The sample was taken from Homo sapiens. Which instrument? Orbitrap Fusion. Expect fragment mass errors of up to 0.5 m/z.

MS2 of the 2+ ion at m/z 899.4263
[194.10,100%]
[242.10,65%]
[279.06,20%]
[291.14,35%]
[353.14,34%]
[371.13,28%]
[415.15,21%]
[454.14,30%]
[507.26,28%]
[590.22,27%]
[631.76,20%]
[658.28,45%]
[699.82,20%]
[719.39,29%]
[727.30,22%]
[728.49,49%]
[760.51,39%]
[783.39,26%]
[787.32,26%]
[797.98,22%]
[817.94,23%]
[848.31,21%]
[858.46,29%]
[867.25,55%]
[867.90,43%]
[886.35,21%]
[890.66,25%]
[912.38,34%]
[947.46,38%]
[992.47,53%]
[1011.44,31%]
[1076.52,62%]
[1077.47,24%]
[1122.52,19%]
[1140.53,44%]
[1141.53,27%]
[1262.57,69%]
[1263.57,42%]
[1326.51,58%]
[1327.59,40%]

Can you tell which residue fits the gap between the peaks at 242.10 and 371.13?
A gap of 129.03 fits glutamate (E), residue mass 129.04.

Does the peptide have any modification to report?
Yes, list a heavy SILAC label on K4, oxidation on M10, a heavy SILAC label on K11 and a heavy SILAC label on K14.

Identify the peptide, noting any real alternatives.
YDGK(+8)WEVEEM(ox)K(+8)ESK(+8)
Confidence: 0.99

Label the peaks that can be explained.
242.10 (y2), 1326.51 (y10), 658.28 (b5), 1140.53 (y9), 1327.59 (y10+i), 760.51 (y12²⁺), 353.14 (y3-H2O), 912.38 (y7), 1011.44 (y8), 454.14 (b4-H2O), 858.46 (a7), 507.26 (y4), 371.13 (y3), 1141.53 (y9+i), 783.39 (y6), 787.32 (b6), 890.66 (prec-H2O²⁺), 817.94 (y13²⁺), 886.35 (b7), 279.06 (b2), 1122.52 (y9-H2O)

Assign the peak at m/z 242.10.
Identity of m/z 242.10: y2 - the last 2 residues (SK), charge 1+.

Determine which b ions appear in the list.
b2, b5, b6 and b7.

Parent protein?
Calnexin (CANX, P27824), residues 100 to 113.